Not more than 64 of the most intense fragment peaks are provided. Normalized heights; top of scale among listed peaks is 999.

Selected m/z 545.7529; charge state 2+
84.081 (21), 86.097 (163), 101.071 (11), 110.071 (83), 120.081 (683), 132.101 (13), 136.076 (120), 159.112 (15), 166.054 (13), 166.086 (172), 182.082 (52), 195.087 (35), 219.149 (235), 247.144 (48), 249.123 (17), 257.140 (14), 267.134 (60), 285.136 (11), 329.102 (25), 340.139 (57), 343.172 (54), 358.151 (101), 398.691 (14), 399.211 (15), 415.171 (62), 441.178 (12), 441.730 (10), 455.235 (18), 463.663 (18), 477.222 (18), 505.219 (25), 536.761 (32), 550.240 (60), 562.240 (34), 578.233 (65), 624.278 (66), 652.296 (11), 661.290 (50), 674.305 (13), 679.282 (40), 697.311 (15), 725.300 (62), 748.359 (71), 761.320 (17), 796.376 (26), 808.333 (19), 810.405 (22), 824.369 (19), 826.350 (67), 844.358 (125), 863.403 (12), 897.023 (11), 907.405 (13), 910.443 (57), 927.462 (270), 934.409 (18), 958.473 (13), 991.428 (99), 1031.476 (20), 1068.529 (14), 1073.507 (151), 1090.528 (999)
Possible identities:
- VFGYHGYTF (0.99)
Modifications: none
Theoretical neutral mass: 1089.4920 Da
Error: -0.7 ppm
Explained intensity: 43%
Bonds covered: 5 of 8
Order not fixed by the main ion series: G3-Y4, H5-Y7
Labelled peaks: 166.09 y1 | 267.13 y2 | 624.28 y5 | 844.36 y7 | 991.43 y8 | 247.14 b2 | 824.37 b7 | 249.12 y2-H2O | 826.35 y7-H2O | 907.41 b8-H2O | 219.15 a2 | 796.38 a7 | 358.15 int(GYH) | 415.17 int(GYHG) | 505.22 int(FGYH) | 110.07 imm(H) | 120.08 imm(F) | 136.08 imm(Y)

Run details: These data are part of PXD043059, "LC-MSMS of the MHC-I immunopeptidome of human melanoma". Material from Homo sapiens was analysed. Recorded for this sample: extract: MHC class I immunoprecipitated peptides. These are peptides measured without any protease digest. Instrument | orbitrap.